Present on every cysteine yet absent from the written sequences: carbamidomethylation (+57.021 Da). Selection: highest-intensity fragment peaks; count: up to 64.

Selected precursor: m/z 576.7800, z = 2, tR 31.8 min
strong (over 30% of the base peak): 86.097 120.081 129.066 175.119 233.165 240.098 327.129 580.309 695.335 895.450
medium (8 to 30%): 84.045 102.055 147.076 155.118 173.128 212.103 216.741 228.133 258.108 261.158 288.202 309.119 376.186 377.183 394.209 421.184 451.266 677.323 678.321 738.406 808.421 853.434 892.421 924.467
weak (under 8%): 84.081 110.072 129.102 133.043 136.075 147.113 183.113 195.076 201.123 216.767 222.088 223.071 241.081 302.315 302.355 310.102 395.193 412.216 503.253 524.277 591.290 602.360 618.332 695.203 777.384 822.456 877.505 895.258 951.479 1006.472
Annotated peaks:
mz,ion
175.119,y(1) +R
288.202,y(2) +L
451.266,y(3) +Y
580.309,y(4) +E
695.335,y(5) +D
808.421,y(6) +I
895.450,y(7) +S
258.108,b(2) +EQ
677.323,y(5)-H2O
503.253,y(8)-H2O 2+
240.098,b(2)-H2O
241.081,b(2)-NH3
327.129,b(3)-H2O
102.055,a(1)
173.128,int(SI-CO)
183.113,int(SI-H2O)
201.123,int(SI)
84.045,immonium E-H2O
86.097,immonium L/I
136.075,immonium Y
Peptide: EQSIDEYLR, high, 99%
Chemical formula: C49H77N13O19
Theoretical neutral mass: 1151.5459 Da
Mass error: -0.4 ppm
Intensity explained: 58%
Bond coverage: 7 of 8
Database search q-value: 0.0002
Measured neutral mass: 1151.545 Da

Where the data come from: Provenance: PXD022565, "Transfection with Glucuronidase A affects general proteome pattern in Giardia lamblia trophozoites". The sample was sourced from Giardia duodenalis assemblage B. Sample conditions: strain: WBC6; material: trophozoites; genotype: wild type (untransfected); medium: modified TYI-S-33. The digestion used trypsin. Instrument: Q Exactive HF (fragmentation by HCD).